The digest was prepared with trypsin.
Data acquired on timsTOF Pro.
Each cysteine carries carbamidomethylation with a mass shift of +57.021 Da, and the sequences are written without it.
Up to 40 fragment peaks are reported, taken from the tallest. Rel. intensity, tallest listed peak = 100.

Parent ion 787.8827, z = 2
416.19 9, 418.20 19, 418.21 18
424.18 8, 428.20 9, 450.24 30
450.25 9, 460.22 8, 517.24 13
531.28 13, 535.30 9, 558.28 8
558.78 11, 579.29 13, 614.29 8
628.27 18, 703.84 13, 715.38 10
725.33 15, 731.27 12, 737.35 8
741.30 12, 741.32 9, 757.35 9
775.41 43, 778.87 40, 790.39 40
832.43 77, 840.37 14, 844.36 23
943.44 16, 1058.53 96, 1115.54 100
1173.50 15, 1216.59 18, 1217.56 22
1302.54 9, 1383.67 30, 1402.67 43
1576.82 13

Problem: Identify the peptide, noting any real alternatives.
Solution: ATWTGPEGPVEQFR
ID confidence: 99%
Alternative assignments: nothing close

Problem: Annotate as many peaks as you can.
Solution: 450.24: y(3) | 579.29: y(4) | 775.41: y(6) | 832.43: y(7) | 1058.53: y(9) | 1115.54: y(10) | 558.28: y(10)(2+) | 1216.59: y(11) | 1402.67: y(12) | 460.22: b(4) | 517.24: b(5) | 614.29: b(6) | 725.33: b(7)-18 | 778.87: parent-18(2+) | 558.78: y(10)(2+) 13C

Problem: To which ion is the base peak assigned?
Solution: m/z: 1115.54 | Ion: y(10) | Description: the last 10 residues (GPEGPVEQFR), charge 1+

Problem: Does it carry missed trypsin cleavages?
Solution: No, none.

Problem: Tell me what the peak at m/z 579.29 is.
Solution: Peak m/z 579.29 -> y(4): the last 4 residues (EQFR), charge 1+.

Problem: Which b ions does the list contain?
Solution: b4, b5 and b6.